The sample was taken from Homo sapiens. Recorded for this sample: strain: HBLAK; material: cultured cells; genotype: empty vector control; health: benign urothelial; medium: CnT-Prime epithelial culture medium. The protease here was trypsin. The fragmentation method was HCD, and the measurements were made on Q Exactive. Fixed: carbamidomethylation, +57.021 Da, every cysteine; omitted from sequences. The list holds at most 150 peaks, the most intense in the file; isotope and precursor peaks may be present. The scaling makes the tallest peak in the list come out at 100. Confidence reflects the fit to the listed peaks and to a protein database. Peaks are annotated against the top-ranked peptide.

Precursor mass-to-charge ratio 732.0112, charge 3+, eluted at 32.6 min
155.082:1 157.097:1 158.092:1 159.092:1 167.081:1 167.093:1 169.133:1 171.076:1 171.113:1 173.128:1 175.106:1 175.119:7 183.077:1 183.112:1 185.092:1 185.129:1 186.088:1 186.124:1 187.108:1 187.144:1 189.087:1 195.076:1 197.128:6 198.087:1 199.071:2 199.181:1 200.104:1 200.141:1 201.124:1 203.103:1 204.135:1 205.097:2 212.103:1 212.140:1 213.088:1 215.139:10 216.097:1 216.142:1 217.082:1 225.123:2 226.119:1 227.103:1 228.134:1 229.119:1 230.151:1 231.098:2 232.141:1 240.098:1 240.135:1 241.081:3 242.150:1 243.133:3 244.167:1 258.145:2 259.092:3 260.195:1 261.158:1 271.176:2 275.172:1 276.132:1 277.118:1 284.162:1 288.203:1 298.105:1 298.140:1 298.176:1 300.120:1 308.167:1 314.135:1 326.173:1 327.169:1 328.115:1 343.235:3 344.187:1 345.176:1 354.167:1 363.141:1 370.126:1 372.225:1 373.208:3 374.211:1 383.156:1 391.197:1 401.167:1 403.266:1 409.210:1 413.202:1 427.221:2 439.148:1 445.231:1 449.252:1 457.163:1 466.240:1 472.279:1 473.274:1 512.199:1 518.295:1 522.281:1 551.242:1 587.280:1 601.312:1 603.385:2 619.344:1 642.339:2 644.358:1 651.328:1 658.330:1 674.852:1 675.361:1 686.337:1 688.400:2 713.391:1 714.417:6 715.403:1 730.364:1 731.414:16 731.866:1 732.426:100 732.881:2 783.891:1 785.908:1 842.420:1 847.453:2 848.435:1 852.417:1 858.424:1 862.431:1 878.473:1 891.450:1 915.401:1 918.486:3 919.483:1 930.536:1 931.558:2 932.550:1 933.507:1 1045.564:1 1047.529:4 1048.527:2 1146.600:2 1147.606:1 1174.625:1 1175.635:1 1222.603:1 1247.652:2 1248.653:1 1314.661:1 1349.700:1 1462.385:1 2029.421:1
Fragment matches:
215.139 a2
216.142 a2 M+1
225.123 b2-18
243.133 b2
258.145 y2-17
275.172 y2
327.169 int. TDK-18
344.187 a3
345.176 int. TDK
354.167 b3-18
403.266 y3
518.295 y4
619.344 y5
674.852 y12^2
714.417 y6-18
715.403 y6-17
730.364 y13-18^2
847.453 y7
918.486 y8
919.483 y8 M+1
1047.529 y9
1048.527 y9 M+1
1146.600 y10
1147.606 y10 M+1
1247.652 y11
1248.653 y11 M+1
Likeliest peptide: EIEEESETTVEADLTDKQK [99%]
Modified residues: none; Elemental formula: C90H148N22O41; Calculated mass: 2193.0172 Da; Precursor error: -2.5 ppm; Explained intensity: 17%; Cleavages seen: 11 of 18; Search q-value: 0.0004; Organism: Homo sapiens; Observed mass: 2193.012 Da; Stretches of unproven order: E1-I2, E3-E7, D13-L14, Q18-K19